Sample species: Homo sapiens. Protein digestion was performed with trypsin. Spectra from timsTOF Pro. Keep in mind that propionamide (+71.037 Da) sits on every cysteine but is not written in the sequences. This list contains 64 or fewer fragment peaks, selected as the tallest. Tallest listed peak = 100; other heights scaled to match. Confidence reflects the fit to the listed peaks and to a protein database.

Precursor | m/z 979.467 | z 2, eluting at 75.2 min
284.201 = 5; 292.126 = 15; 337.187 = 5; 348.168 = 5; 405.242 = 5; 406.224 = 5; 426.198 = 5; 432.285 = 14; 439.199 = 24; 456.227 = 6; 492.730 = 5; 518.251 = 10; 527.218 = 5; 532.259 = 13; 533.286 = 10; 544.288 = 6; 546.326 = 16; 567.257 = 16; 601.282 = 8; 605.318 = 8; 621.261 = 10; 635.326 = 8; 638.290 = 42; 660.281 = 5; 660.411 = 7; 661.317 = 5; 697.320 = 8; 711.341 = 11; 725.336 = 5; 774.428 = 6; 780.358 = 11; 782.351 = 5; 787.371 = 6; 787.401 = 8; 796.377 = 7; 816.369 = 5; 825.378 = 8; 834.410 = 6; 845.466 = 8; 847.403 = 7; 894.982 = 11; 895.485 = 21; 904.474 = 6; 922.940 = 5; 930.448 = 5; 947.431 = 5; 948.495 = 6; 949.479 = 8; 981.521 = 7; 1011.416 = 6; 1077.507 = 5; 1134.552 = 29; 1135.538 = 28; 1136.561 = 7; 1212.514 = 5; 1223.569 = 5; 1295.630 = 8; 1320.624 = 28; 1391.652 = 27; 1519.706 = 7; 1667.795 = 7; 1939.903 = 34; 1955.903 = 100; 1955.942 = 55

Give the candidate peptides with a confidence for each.
#1 YQFQAWGECDLNTALK, probability 99%

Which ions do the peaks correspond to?
y4 432.285 | y5 546.326 | y7 774.428 | y8 948.495 | y9 1077.507 | y10 1134.552 | y11 1320.624 | y12 1391.652 | y13 1519.706 | b2 292.126 | b3 439.199 | b4 567.257 | b5 638.290 | y14-NH3^2+ 825.378 | b5-NH3 621.261

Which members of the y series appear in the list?
y4, y5, y7, y8, y9, y10, y11, y12 and y13.

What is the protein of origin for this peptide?
Pleiotrophin (PTN, P21246), residues 101 to 116.

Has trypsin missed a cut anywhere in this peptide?
Missed cleavages: none.